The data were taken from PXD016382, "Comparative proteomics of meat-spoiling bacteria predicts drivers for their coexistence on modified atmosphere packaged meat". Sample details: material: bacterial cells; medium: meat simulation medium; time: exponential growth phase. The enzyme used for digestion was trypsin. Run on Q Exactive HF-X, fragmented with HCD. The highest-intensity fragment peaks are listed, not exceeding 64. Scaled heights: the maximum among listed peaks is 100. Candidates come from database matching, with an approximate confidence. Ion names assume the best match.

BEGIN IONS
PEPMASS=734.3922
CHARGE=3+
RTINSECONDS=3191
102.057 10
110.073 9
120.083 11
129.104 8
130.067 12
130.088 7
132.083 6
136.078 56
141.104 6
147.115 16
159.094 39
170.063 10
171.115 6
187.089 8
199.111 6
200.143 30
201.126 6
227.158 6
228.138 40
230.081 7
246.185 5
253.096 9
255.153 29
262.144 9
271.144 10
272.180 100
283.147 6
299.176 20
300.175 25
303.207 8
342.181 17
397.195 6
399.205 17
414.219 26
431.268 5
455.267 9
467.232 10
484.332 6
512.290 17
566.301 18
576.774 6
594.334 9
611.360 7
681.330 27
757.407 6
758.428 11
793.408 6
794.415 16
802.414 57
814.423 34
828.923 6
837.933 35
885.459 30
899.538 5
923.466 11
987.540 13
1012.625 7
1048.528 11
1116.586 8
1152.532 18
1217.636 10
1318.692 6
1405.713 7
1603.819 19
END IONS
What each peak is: y1+ +K at 147.115, y2+ +D at 262.144, y3+ +H at 399.205, y4+ +L at 512.290, y5+ +V at 611.360, y6+ +F at 758.428, y8+ +TQ at 987.540, y9+ +E at 1116.586, y10+ +T at 1217.636, y11+ +T at 1318.692, y12+ +S at 1405.713, y14+ +PT at 1603.819, y14++ at 802.414, y15++ +A at 837.933, b2+ +WI at 300.175, b3+ +N at 414.219, y1-H2O+ at 129.104, y1-NH3+ at 130.088, y5-NH3+ at 594.334, y14-H2O++ at 793.408, y15-H2O++ at 828.923, b3-NH3+ at 397.195, a2+ at 272.180, PT-CO internal at 171.115, PT internal at 199.111, IN-CO internal at 200.143, IN internal at 228.138, HD internal at 253.096, NIA internal at 299.176, imm E at 102.057, imm H at 110.073, imm F at 120.083, imm W at 159.094
Possible identities:
* WINIAPTSTTETQFVLHDK (0.99)
Mods: none
Elemental formula: C100H153N25O31
Explained intensity: 59%
Backbone bonds with an ion: 15 of 18